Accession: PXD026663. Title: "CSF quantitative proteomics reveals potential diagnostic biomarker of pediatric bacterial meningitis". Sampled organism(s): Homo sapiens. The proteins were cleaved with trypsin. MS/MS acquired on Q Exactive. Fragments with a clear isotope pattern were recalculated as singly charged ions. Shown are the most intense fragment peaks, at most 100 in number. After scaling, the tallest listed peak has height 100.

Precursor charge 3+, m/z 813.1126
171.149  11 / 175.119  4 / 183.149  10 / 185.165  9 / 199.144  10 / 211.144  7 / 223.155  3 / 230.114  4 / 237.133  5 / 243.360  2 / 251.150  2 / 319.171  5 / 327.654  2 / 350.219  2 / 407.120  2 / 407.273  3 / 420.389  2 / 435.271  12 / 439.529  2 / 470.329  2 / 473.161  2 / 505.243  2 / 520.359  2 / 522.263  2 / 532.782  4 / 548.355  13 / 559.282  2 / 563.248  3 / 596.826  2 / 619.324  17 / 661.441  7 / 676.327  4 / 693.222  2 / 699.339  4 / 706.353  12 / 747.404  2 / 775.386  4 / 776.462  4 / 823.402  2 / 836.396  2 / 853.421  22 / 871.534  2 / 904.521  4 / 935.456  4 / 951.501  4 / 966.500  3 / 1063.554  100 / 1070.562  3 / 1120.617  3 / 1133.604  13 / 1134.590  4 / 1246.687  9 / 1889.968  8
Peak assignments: 175.12 y1 +R; 522.26 y4 +PSY; 619.32 y5 +P; 706.35 y6 +S; 853.42 y7 +F; 966.50 y8 +L; 1063.55 y9 +P; 1889.97 y16; 1070.56 y18^2 +HI; 199.14 b2 +VV; 435.27 b4 +VH; 548.36 b5 +I; 661.44 b6 +L; 776.46 b7 +D; 904.52 b8 +Q; 1133.60 b10 +ND; 1246.69 b11 +L; 505.24 y4-NH3; 836.40 y7-NH3; 171.15 a2; 407.27 a4; 520.36 a5; 183.15 int. PL-CO; 211.14 int. PL; 223.16 int. HI-CO; 237.13 int. VH; 251.15 int. HI; 350.22 int. VHI; 473.16 int. DQND
Peptide: VVVHILDQNDLKPLFSPPSYR - 99%
Chemical formula: C113H177N29O31 | Theoretical neutral mass: 2436.3165 Da | Backbone bonds with an ion: 16 of 20 | Protein match: Protocadherin Fat 2 (FAT2, Q9NYQ8) | Organism: Homo sapiens | Order not fixed by the main ion series: N9-D10, P18-Y20